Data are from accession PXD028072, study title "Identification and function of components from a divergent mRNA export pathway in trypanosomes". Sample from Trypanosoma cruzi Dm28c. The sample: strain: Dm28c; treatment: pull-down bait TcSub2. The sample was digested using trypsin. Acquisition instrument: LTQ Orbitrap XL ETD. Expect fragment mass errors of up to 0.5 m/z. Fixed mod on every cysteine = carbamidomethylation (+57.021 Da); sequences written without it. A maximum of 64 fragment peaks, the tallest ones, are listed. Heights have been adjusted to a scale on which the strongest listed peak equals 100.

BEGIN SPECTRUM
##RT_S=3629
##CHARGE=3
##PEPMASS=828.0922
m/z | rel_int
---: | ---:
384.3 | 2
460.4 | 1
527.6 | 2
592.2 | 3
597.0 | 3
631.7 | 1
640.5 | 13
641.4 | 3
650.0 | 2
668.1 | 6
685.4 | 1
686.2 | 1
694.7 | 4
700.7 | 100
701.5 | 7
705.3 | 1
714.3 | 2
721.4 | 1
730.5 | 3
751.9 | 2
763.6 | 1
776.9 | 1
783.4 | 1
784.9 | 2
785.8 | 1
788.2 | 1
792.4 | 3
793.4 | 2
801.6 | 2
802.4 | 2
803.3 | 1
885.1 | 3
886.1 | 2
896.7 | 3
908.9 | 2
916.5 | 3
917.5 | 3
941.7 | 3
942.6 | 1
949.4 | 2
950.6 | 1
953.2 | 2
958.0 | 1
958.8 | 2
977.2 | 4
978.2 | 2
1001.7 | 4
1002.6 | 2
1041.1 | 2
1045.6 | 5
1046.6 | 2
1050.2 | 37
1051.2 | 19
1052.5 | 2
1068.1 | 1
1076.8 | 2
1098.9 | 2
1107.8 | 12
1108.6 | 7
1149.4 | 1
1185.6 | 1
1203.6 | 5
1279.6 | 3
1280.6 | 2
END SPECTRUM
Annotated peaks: y12^2 at 640.5, y19^3 at 700.7, y7 at 730.5, y8 at 801.6, y16^2 at 896.7, y9 at 916.5, y18^2 at 1001.7, y10 at 1045.6, y10 13C at 1046.6, y19^2 at 1050.2, y20^2 at 1107.8, b10 at 1203.6, y12 at 1279.6, y12 13C at 1280.6
First choice: [+42.0106]-LLDPPLHEFVPHEDAAQAELAK (confidence 0.85)
Mods: acetylation on the N-terminus; Molecular formula: C113H172N28O35; Calculated mass: 2481.2540 Da; Error: +0.3 ppm; Share of listed intensity explained: 60%; Bond coverage: 9 of 21; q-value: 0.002; Organism: Trypanosoma cruzi